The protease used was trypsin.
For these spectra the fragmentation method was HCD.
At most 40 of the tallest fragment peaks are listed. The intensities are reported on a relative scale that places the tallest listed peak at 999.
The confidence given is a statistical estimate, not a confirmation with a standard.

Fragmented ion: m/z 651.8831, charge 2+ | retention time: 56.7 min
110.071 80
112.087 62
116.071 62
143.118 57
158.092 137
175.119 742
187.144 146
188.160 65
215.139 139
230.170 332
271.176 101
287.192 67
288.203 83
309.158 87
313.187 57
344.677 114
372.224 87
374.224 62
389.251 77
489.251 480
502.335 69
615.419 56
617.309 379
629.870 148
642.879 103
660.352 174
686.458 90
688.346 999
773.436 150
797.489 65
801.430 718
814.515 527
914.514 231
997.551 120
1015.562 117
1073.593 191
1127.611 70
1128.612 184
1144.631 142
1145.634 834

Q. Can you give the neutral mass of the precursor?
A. 1301.752 Da [(m/z − 1.00728) × 2].

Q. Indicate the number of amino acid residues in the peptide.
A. The peptide is 10 residues long.

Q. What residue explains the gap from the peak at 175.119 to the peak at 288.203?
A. It works out to 113.084, which fits leucine or isoleucine (L/I) (residue mass 113.084).

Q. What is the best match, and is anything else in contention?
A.
1. (+229.16)-GSDQAIITLR | very high, 99%

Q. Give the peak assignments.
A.
y_1: 175.12
y_2: 288.20
y_3: 389.25
y_4: 502.34
y_5: 615.42
y_6: 686.46
y_7: 814.52
b_1: 287.19
b_2: 374.22
b_3: 489.25
b_4: 617.31
b_5: 688.35
b_6: 801.43
b_7: 914.51
b_8: 1015.56
y_1-NH3: 158.09
y_2-NH3: 271.18
y_3-NH3: 372.22
y_7-NH3: 797.49
b_8-H2O: 997.55
a_5: 660.35
a_6: 773.44
precursor-H2O^2+: 642.88
internal IT-CO: 187.14
internal IT: 215.14
internal QAI: 313.19
immonium R-NH3: 112.09
intact tag: 230.17

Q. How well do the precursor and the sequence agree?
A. The calculated value is m/z 651.8826, and the resulting error is +0.8 ppm.

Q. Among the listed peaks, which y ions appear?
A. y1, y2, y3, y4, y5, y6 and y7.

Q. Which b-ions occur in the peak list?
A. b1, b2, b3, b4, b5, b6, b7 and b8.

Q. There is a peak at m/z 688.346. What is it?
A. The signal at m/z 688.346 corresponds to b_5, namely the first 5 residues (GSDQA), charge 1+.